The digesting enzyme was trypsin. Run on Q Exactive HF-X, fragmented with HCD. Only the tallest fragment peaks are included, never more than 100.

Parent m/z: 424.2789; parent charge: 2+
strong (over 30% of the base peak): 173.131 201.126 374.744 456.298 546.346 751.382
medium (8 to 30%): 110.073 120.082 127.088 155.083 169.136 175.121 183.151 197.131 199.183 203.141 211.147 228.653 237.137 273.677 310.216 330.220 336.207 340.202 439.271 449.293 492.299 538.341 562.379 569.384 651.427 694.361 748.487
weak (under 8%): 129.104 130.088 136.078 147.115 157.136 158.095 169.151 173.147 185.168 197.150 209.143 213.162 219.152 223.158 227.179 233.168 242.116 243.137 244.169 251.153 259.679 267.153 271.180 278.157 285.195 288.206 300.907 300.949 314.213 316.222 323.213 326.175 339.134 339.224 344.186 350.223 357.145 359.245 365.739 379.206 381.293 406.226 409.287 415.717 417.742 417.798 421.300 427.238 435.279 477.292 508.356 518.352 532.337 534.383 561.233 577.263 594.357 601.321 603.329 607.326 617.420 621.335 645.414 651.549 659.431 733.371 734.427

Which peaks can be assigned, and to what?
| m/z | ion |
|---|---|
| 110.07 | imm. H |
| 169.14 | a2 |
| 197.13 | b2 |
| 203.14 | y2 |
| 310.22 | b3 |
| 323.21 | b6++ |
| 336.21 | int VVH |
| 340.20 | y3 |
| 350.22 | int VHI |
| 374.74 | y7++ |
| 381.29 | a4 |
| 409.29 | b4 |
| 439.27 | y4 |
| 449.29 | int LVVH |
| 508.36 | b5 |
| 538.34 | y5 |
| 546.35 | int PLVVH |
| 617.42 | a6 |
| 645.41 | b6 |
| 651.43 | y6 |
| 659.43 | int PLVVHI |
| 748.49 | y7 |

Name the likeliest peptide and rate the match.
#1 VPLVVHIA, 0.99

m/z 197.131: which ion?
At m/z 197.131: b2, corresponding to the first 2 residues (VP), charge 1+.

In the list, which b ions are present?
b2, b3, b4, b5 and b6.

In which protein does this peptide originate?
Cytochrome B (KIJ07_03215, A0ABS7V287, Leuconostoc gelidum), residues 546 to 553.